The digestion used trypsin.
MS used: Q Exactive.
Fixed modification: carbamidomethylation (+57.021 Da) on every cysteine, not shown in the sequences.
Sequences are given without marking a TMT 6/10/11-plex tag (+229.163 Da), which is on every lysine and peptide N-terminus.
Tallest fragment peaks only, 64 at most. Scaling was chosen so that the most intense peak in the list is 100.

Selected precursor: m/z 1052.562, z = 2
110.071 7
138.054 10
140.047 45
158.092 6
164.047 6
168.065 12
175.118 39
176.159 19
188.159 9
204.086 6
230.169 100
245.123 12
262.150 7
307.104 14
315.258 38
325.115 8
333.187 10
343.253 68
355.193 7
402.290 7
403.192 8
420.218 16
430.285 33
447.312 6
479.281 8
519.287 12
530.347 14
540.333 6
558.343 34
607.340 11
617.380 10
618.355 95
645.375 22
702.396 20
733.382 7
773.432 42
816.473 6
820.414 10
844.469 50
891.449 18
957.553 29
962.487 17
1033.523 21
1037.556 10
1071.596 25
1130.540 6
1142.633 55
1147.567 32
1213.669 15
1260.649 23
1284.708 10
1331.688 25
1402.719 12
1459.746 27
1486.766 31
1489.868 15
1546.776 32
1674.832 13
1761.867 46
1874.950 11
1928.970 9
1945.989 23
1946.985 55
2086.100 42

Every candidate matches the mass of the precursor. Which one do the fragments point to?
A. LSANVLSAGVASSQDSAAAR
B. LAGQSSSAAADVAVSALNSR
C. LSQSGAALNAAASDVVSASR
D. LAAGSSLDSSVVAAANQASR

The answer is LSQSGAALNAAASDVVSASR, option C. Matched fragment ions of the b and y series: 5 for A, 6 for B, 32 for C and 5 for D.

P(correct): 99%
Marked peaks: {"175.118": "y1", "262.150": "y2", "333.187": "y3", "420.218": "y4", "519.287": "y5", "618.355": "y6", "733.382": "y7", "820.414": "y8", "891.449": "y9", "962.487": "y10", "1033.523": "y11", "1147.567": "y12", "1260.649": "y13", "1331.688": "y14", "1402.719": "y15", "1459.746": "y16", "1546.776": "y17", "1674.832": "y18", "1761.867": "y19", "343.253": "b1", "430.285": "b2", "558.343": "b3", "645.375": "b4", "702.396": "b5", "773.432": "b6", "844.469": "b7", "957.553": "b8", "1071.596": "b9", "1142.633": "b10", "1213.669": "b11", "1284.708": "b12", "1486.766": "b14", "158.092": "y1-NH3", "245.123": "y2-NH3", "403.192": "y4-NH3", "1130.540": "y12-NH3", "540.333": "b3-H2O", "315.258": "a1", "402.290": "a2", "530.347": "a3", "617.380": "a4", "816.473": "a7", "230.169": "tag ion"}